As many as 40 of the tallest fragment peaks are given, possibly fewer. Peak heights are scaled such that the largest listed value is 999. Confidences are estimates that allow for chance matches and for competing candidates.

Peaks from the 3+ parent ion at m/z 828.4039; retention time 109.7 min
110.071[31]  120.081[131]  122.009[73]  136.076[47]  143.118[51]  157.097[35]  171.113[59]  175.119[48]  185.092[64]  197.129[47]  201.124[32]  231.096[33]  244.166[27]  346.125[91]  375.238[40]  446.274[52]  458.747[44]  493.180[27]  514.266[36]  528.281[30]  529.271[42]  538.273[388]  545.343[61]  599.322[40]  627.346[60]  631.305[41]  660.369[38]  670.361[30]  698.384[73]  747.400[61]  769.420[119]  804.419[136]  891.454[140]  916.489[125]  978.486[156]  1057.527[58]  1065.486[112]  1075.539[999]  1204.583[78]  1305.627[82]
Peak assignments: 175.119 y1, 375.238 y3, 446.274 y4, 545.343 y5, 660.369 y6, 747.400 y7, 804.419 y8, 891.454 y9, 978.486 y10, 1075.539 y11, 538.273 y11 2+, 1204.583 y12, 1305.627 y13, 171.113 b2, 514.266 b6, 627.346 b7, 698.384 b8, 769.420 b9, 916.489 b10, 1065.486 b11, 1057.527 y11-H2O, 529.271 y11-H2O 2+, 143.118 a2, 157.097 PS-CO internal, 185.092 PS internal, 201.124 SI internal, 231.096 TE internal, 493.180 C(+45.99)LTE internal, 120.081 F immonium
First choice: VASGQALAAFC(+45.99)LTEPSSGSDVASIR [confident, 99%]
Elemental formula: C104H171N29O37S2 | Calculated monoisotopic mass: 2482.1832 Da | Explained intensity: 87% | Bonds covered: 19 of 24 | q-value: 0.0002 | Taxon: Rattus norvegicus | Measured neutral mass: 2482.190 Da | Order taken from the database: V1-A2, S3-A6, S23-I24

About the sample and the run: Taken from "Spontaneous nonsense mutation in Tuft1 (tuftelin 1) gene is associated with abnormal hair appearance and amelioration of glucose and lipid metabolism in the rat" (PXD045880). Sample species: Rattus norvegicus. Sample details: strain: BXH6 recombinant inbred; material: liver; genotype: wild type. Peptides were generated by digestion with trypsin. How were the spectra acquired? On Orbitrap Exploris 480, using HCD.